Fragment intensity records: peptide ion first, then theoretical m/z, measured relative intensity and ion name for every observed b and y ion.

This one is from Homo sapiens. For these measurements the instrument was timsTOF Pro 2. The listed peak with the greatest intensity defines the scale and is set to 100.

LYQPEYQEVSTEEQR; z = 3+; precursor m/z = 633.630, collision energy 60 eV
175.12 <5> = y1
277.15 <8> = b2
303.18 <45> = y2
405.21 <7> = b3
432.22 <16> = y3
489.23 <8> = y8++
502.27 <10> = b4
553.26 <7> = y9++
561.26 <22> = y4
631.31 <10> = b5
662.31 <26> = y5
747.84 <8> = y12++
749.34 <100> = y6
794.37 <4> = b6
848.41 <29> = y7
922.43 <5> = b7
977.45 <9> = y8
1051.47 <6> = b8
1105.51 <11> = y9
1268.58 <4> = y10
1397.62 <6> = y11
1494.67 <7> = y12

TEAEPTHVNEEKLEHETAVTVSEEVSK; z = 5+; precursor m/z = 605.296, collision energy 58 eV
231.10 <100> = b2
234.14 <66> = y2
302.13 <23> = b3
333.21 <69> = y3
431.18 <43> = b4
462.26 <59> = y4
528.23 <35> = b5
591.30 <55> = y5
619.27 <33> = b11++
629.28 <42> = b6
678.33 <55> = y6
739.86 <55> = b13++
766.34 <31> = b7
777.40 <94> = y7
804.38 <61> = b14++
865.41 <49> = b8
872.91 <79> = b15++
878.45 <55> = y8
977.51 <33> = y9
979.45 <40> = b9
1108.49 <33> = b10
1278.64 <32> = y12

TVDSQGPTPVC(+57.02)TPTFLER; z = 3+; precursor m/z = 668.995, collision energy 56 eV
175.12 <22> = y1
201.12 <27> = b2
304.16 <35> = y2
316.15 <22> = b3
381.71 <42> = y6++
403.18 <20> = b4
417.25 <40> = y3
512.25 <13> = y8++
531.24 <26> = b5
564.31 <42> = y4
588.26 <29> = b6
610.31 <34> = y10++
660.83 <20> = y11++
665.36 <12> = y5
685.32 <26> = b7
709.36 <18> = y12++
762.41 <100> = y6
786.36 <22> = b8
863.46 <34> = y7
883.42 <5> = b9
982.48 <22> = b10
1023.49 <45> = y8
1122.56 <20> = y9
1219.61 <31> = y10
1243.56 <4> = b12
1320.66 <22> = y11
1474.74 <4> = y13

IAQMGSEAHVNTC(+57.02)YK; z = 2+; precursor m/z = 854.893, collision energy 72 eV
310.18 <32> = y2
313.19 <70> = b3
470.21 <45> = y3
571.25 <52> = y4
685.30 <100> = y5
784.37 <52> = y6
921.42 <63> = y7
925.42 <30> = b9
992.46 <20> = y8
1265.56 <53> = y11
1396.60 <9> = y12

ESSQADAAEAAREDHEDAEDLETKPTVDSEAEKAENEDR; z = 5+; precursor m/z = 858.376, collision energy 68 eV
290.15 <88> = y2
419.19 <62> = y3
431.21 <39> = y7++
533.23 <56> = y4
639.28 <100> = y11++
662.27 <11> = y5
689.27 <62> = b7
696.80 <72> = y12++
733.31 <66> = y6
845.38 <52> = y15++
849.35 <64> = b16++
861.41 <46> = y7
909.43 <65> = y16++
959.95 <43> = y17++
960.39 <58> = b10
1024.47 <34> = y18++
1061.49 <15> = y9

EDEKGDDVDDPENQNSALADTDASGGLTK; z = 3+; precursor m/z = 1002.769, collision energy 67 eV
245.08 <13> = b2
248.16 <23> = y2
317.18 <3> = y7++
361.24 <23> = y3
374.12 <11> = b3
395.15 <8> = b7++
418.27 <16> = y4
425.22 <4> = y9++
444.68 <2> = b8++
475.29 <42> = y5
482.73 <5> = y10++
502.20 <17> = b9++
502.21 <14> = b4
518.25 <2> = y11++
559.24 <13> = b5
559.71 <4> = b10++
562.32 <67> = y6
574.79 <12> = y12++
608.24 <11> = b11++
610.31 <5> = y13++
633.36 <50> = y7
653.83 <9> = y14++
672.76 <10> = b12++
674.26 <27> = b6
710.85 <7> = y15++
729.78 <5> = b13++
748.38 <33> = y8
774.88 <9> = y16++
789.29 <35> = b7
793.81 <19> = b14++
831.90 <1> = y17++
849.43 <55> = y9
850.83 <18> = b15++
888.36 <23> = b8
894.35 <11> = b16++
896.42 <4> = y18++
929.86 <12> = b17++
944.95 <43> = y19++
964.46 <74> = y10
986.41 <5> = b18++
1002.46 <8> = y20++
1003.39 <15> = b9
1021.92 <19> = b19++
1035.50 <100> = y11
1059.97 <8> = y21++
1079.44 <4> = b20++
1109.51 <4> = y22++
1118.41 <60> = b10
1129.96 <4> = b21++
1148.58 <35> = y12
1167.02 <2> = y23++
1187.48 <4> = b22++
1215.46 <4> = b11
1219.62 <25> = y13
1222.99 <3> = b23++
1224.54 <2> = y24++
1253.05 <4> = y25++
1295.02 <14> = b25++
1306.65 <24> = y14
1317.09 <1> = y26++
1344.51 <11> = b12
1380.07 <3> = b27++
1381.62 <5> = y27++
1420.69 <18> = y15
1458.55 <8> = b13
1548.75 <3> = y16
1586.61 <6> = b14
1662.79 <3> = y17
1700.65 <3> = b15
1787.68 <3> = b16
1791.84 <1> = y18
1858.72 <3> = b17
1888.89 <4> = y19
1971.81 <2> = b18

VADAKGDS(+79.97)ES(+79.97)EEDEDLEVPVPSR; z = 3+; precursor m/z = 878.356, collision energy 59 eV
243.14 <11> = b5++
262.15 <8> = y2
278.17 <10> = y5++
286.14 <19> = b3
327.70 <14> = y6++
357.18 <6> = b4
359.20 <31> = y3
458.27 <11> = y4
485.27 <5> = b5
542.29 <6> = b6
555.32 <100> = y5
654.39 <20> = y6
657.32 <8> = b7
689.73 <6> = b12++
747.24 <6> = b13++
783.44 <11> = y7
811.76 <8> = b14++
869.27 <13> = b15++
896.52 <7> = y8
925.82 <7> = b16++
953.36 <4> = b9
990.34 <6> = b17++
1011.55 <5> = y9
1138.95 <1> = y19++
1140.59 <1> = y10
1249.40 <1> = b11
1255.62 <4> = y11
1378.44 <3> = b12
1493.47 <1> = b13
1622.51 <4> = b14
1737.54 <1> = b15
1979.67 <1> = b17

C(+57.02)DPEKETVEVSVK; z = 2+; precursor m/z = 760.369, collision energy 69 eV
246.18 <100> = y2
276.06 <48> = b2
333.21 <25> = y3
373.12 <71> = b3
502.16 <7> = b4
561.32 <38> = y5
630.26 <68> = b5
759.30 <36> = b6
761.44 <38> = y7
860.35 <7> = b7
890.48 <32> = y8
959.41 <18> = b8
1018.58 <39> = y9
1088.46 <31> = b9
1147.62 <32> = y10
1244.67 <29> = y11
1274.56 <7> = b11
1373.63 <15> = b12